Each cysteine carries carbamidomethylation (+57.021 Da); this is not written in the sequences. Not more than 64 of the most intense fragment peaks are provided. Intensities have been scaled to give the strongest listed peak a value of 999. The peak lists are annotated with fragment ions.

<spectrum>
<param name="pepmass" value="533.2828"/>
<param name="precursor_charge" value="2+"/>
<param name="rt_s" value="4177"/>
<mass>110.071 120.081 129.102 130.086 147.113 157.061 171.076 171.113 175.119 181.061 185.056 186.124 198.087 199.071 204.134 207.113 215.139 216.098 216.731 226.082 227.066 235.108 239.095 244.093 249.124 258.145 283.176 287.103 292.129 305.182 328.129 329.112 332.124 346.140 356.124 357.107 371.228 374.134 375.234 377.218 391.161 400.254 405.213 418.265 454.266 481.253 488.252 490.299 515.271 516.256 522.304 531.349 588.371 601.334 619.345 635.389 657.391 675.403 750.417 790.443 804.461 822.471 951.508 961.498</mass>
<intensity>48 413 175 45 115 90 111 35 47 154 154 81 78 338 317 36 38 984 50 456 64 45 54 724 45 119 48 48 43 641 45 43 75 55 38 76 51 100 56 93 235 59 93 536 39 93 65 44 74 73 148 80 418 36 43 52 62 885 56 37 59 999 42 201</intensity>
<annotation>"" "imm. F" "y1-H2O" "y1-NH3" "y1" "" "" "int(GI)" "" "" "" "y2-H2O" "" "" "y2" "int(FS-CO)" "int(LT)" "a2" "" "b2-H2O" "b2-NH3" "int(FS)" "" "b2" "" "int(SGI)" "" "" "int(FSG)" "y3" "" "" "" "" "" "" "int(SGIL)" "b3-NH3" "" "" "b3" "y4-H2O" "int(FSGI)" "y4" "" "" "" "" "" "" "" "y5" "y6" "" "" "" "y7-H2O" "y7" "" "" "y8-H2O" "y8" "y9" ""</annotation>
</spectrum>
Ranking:
1. NEFSGILTGK (confidence 99%)
Elemental formula: C47H76N12O16
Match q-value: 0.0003
Species: Phaffia rhodozyma
Observed mass: 1064.551 Da
Order taken from the database: none

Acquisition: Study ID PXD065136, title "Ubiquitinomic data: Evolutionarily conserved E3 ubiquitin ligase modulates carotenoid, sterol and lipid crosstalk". The sample was prepared from Phaffia rhodozyma. Recorded for this sample: strain: CBS 6938; material: cells; time: 12 h culture; extract: K-ε-GG ubiquitin remnant peptide enrichment. The protease used was trypsin. The peptide ions were fragmented by HCD; the mass spectrometer was Q Exactive HF-X.